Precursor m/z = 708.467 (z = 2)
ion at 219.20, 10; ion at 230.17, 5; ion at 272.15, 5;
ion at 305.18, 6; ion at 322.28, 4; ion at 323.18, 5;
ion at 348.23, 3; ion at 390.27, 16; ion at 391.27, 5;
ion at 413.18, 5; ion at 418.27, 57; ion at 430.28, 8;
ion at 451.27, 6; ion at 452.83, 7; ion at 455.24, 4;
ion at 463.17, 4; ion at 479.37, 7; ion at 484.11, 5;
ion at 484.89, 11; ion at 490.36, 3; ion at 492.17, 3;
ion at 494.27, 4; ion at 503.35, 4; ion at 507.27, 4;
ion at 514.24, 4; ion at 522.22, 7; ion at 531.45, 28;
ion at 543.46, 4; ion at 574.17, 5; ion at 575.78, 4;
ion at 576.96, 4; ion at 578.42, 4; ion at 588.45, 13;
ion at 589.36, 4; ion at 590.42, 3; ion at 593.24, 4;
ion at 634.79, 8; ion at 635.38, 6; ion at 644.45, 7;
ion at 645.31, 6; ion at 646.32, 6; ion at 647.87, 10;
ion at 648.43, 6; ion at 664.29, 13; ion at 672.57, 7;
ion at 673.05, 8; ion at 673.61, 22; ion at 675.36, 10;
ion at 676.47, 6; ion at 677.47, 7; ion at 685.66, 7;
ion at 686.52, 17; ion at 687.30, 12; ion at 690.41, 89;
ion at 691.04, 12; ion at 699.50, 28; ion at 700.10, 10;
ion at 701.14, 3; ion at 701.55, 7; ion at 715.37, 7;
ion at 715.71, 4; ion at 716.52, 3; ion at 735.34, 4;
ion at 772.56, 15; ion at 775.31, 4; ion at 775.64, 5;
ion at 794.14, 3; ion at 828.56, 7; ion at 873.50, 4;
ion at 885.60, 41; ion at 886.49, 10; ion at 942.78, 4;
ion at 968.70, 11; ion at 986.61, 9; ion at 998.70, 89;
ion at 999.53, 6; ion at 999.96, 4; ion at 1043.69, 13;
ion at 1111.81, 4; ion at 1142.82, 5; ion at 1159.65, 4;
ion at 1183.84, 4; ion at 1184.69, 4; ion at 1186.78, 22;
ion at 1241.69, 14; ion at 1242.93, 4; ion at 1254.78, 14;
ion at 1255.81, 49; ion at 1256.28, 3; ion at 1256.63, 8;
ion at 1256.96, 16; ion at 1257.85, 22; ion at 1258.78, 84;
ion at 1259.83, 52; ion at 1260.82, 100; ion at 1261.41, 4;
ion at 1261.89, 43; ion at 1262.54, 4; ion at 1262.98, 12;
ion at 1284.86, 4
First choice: [+304.2071]-LLGLATIGVVR [firm]
Modified residues: a TMTpro tag on the N-terminus | Theoretical neutral mass: 1414.9196 Da | Intensity explained: 31% | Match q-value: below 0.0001 | Protein match: 1-aminocyclopropane-1-carboxylate deaminase (KY5_5375c, A0A291QG07) | Location: 92-102 | Species: Streptomyces formicae | Precursor neutral mass: 1414.919 Da
Peaks accounted for: 390.27 [a1], 418.27 [b1], 430.28 [y4], 503.35 [a2], 531.45 [b2], 543.46 [y5], 588.45 [b3], 589.36 [b3 isotope], 644.45 [y6], 673.61 [a4], 699.50 [parent-H2O++], 701.55 [b4], 772.56 [b5], 828.56 [y8], 885.60 [y9], 886.49 [y9 isotope], 968.70 [b7-H2O], 986.61 [b7], 998.70 [y10], 999.53 [y10 isotope], 1043.69 [b8], 1142.82 [b9]

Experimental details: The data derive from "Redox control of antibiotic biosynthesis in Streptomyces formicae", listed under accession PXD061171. Sample: Streptomyces formicae. The sample: material: whole-cell biomass; medium: SFM agar; time: 5 days growth. Digested with trypsin. Tandem mass spectra were obtained on Orbitrap Eclipse by means of CID fragmentation. Fragment m/z values are accurate only to about 0.5.